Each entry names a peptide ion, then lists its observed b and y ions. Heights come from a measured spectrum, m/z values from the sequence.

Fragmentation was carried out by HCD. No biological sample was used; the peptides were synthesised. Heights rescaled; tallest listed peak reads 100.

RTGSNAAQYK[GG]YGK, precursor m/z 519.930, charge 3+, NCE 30
147.113 5 y1
204.134 13 y2
258.630 4 b5^2
294.148 30 b6^2
329.667 13 b7^2
367.198 29 y3
386.703 6 y5^2
393.696 2 b8^2
402.210 5 b4
450.732 2 y6^2
475.228 3 b9^2
516.253 72 b5
587.290 100 b6
609.336 28 y4
658.327 52 b7
772.399 63 y5
786.385 27 b8
900.457 42 y6
949.449 7 b9
971.495 13 y7

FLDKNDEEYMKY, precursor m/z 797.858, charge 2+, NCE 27
182.081 10 y1
261.160 20 b2
310.176 85 y2
376.187 23 b3
441.217 21 y3
504.282 6 b4
577.754 9 b9^2
604.280 20 y4
610.269 14 y9^2
618.325 8 b5
667.782 37 y10^2
707.321 11 b11^2
724.324 19 y11^2
733.352 22 b6
862.394 23 b7
977.392 13 y7
991.437 59 b8
1091.435 39 y8
1154.500 72 b9
1219.530 18 y9
1285.541 100 b10
1334.557 47 y10

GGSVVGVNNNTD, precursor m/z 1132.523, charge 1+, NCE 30
301.151 100 b4
400.219 22 b5
457.241 73 b6
463.178 22 y4
556.309 49 b7
577.221 91 y5
670.352 23 b8
733.311 47 y7
784.395 23 b9
832.380 63 y8

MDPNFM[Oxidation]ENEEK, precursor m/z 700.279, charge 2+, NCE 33
147.113 19 y1
247.075 18 b2
276.155 16 y2
405.198 5 y3
458.170 1 b4
471.697 2 y7^2
519.241 13 y4
528.719 2 y8^2
577.245 100 y9^2
605.239 2 b5
634.759 3 y10^2
648.284 15 y5
795.319 18 y6
942.387 28 y7
1056.430 24 y8
1153.483 18 y9
1268.510 3 y10

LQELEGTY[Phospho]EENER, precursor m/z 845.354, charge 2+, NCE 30
175.119 11 y1
242.150 61 b2
371.193 71 b3
484.277 9 b4
1077.388 100 y8
1206.431 26 y9
1319.515 30 y10
1448.558 25 y11

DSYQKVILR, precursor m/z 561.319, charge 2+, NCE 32
175.119 31 y1
203.066 12 b2
288.203 18 y2
314.729 3 y5^2
366.130 8 b3
378.758 8 y6^2
401.287 41 y3
460.290 37 y7^2
494.188 7 b4
500.355 78 y4
503.806 47 y8^2
622.283 2 b5
628.450 100 y5
721.352 11 b6
756.509 63 y6
834.436 4 b7
919.572 16 y7
947.520 2 b8

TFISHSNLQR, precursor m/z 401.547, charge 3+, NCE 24
175.119 4 y1
249.123 15 b2
303.178 3 y2
377.701 51 y6^2
416.262 3 y3
421.217 62 y7^2
477.759 100 y8^2
530.305 6 y4
551.294 34 y9^2
617.337 25 y5
754.395 6 y6
841.427 9 y7